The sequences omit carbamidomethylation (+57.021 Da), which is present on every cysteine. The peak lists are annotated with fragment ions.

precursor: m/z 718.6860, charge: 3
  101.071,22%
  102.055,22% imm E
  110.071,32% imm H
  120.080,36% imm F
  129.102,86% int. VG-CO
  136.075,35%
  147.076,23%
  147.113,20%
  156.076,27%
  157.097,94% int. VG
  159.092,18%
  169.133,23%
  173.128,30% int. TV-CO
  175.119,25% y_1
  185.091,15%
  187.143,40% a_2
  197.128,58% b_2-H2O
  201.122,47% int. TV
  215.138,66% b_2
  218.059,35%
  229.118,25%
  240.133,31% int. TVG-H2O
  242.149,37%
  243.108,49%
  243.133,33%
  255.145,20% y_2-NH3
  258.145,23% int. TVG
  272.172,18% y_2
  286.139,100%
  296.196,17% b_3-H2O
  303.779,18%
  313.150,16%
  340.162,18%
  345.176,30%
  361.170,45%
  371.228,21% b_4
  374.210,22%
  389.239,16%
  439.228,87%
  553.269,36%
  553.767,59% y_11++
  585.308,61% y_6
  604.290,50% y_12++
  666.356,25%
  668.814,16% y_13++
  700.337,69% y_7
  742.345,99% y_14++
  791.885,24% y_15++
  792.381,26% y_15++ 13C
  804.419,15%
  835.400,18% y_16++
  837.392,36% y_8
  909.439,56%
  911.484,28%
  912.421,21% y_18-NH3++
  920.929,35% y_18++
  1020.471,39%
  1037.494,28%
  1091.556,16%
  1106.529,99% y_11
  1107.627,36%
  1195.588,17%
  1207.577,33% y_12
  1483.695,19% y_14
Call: ITVGNSVFETPTAHN[+0.9840]GAANPR (0.99)
Modifications: deamidation on N15
Elemental formula: C92H144N28O32
Error: -6.5 ppm
Observed mass: 2153.036 Da
Order taken from the database: I1-T2, P11-A13, G16-N19

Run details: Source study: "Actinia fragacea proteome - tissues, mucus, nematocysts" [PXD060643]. Species of origin: Actinia fragacea. The sample: extract: SDT buffer protein extract, trypsin digest. Proteins were digested with trypsin. Tandem mass spectra were obtained on Q Exactive HF by means of HCD fragmentation.